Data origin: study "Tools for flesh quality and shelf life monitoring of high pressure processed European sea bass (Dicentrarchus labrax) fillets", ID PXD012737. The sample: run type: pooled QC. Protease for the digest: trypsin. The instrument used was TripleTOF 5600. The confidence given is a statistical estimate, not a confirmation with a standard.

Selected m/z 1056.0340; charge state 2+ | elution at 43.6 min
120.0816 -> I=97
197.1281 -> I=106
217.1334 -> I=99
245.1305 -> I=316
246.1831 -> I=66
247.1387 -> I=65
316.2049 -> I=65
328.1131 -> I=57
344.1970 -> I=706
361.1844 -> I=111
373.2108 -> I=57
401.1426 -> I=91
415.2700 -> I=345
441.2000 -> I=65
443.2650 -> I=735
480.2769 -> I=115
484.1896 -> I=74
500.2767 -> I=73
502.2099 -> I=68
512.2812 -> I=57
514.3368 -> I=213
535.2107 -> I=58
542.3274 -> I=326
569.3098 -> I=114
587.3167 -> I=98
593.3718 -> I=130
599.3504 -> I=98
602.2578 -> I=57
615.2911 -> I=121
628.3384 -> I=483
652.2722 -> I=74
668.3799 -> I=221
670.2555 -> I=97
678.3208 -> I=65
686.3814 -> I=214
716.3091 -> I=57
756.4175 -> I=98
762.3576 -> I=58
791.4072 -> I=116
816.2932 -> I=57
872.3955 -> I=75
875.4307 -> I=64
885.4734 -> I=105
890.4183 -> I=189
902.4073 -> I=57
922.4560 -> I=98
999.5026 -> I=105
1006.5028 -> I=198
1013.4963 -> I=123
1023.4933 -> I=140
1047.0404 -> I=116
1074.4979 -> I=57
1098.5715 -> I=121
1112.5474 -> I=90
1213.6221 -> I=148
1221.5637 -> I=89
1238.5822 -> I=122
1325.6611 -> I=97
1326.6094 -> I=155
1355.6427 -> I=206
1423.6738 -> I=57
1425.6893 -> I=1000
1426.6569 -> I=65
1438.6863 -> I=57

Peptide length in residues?
Its length is 19 residues.

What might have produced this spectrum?
VPFVVGSPDDVNEYLSFVK
How sure: 99%

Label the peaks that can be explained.
246.18 y2
480.28 y4
593.37 y5
756.42 y6
885.47 y7
999.50 y8
1098.57 y9
1213.62 y10
1425.69 y12
1006.50 y18++
197.13 b2
344.20 b3
443.27 b4
542.33 b5
599.35 b6
686.38 b7
1013.50 b10
1112.55 b11
1355.64 b13
875.43 y16-H2O++
668.38 b7-H2O
316.20 a3
415.27 a4
514.34 a5
1047.04 parent-H2O++
328.11 int. PDD
587.32 int. PFVVGS
120.08 imm. F

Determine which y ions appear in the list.
y2, y4, y5, y6, y7, y8, y9, y10, y12 and y18.

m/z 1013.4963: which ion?
Peak at m/z 1013.4963, assigned b10: the first 10 residues (VPFVVGSPDD), charge 1+.

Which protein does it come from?
Fructose-1,6-bisphosphatase isozyme 2 (A0A8C4I3W4), residues 328 to 346.